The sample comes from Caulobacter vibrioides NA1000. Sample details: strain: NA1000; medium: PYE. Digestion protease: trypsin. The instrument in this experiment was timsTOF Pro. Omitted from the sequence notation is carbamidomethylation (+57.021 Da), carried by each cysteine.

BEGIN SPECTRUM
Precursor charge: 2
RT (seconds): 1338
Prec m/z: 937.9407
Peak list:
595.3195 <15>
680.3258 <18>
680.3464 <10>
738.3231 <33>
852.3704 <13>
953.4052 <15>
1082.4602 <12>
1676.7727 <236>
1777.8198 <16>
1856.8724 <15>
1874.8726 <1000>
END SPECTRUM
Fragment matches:
738.3231 y6+
852.3704 y7+ +N
953.4052 y8+ +T
1082.4602 y9+ +E
1676.7727 y16+
1777.8198 y17+ +T
680.3464 b8+
1874.8726 precursor+
Interpretation: PTPGAGAQIETNPGNCYK (confidence 0.90)
Mods: only the fixed ones; Elemental formula: C79H123N23O28S; Calculated mass: 1873.8629 Da; Precursor error: +2.1 ppm; Backbone bonds with an ion: 7 of 17; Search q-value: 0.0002; Species: Caulobacter vibrioides